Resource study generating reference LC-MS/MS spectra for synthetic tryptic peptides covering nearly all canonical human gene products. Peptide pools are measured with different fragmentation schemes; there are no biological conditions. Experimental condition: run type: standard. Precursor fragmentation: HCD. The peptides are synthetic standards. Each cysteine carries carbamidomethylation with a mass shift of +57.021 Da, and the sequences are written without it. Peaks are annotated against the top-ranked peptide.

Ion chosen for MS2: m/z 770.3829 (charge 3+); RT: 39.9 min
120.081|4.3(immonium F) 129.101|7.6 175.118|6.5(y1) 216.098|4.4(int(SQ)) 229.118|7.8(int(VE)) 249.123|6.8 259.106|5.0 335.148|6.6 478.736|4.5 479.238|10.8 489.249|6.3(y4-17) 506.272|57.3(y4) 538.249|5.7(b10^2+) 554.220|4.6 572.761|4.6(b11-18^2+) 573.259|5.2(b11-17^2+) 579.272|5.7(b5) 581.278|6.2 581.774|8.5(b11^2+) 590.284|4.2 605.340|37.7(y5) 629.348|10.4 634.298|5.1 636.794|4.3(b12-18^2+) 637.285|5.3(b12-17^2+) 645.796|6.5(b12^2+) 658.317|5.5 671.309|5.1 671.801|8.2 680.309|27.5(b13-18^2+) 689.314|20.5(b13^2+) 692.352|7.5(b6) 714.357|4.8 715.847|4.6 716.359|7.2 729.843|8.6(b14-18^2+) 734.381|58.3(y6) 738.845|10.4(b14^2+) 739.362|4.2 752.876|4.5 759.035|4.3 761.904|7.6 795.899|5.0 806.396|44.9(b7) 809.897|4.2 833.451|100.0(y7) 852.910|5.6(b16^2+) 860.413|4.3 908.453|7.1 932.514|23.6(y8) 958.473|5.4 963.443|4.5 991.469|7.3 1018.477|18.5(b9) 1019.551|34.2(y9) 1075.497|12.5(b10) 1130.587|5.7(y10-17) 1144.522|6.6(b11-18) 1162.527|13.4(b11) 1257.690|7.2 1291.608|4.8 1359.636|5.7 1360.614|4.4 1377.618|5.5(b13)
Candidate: MGSFRINPDGSQSVVEVPYAR (confidence 0.99)
Modified residues: none; Formula: C100H157N29O32S; Calculated mass: 2308.1270 Da; Mass error: -0.1 ppm; Explained intensity: 75%; Bond coverage: 13 of 20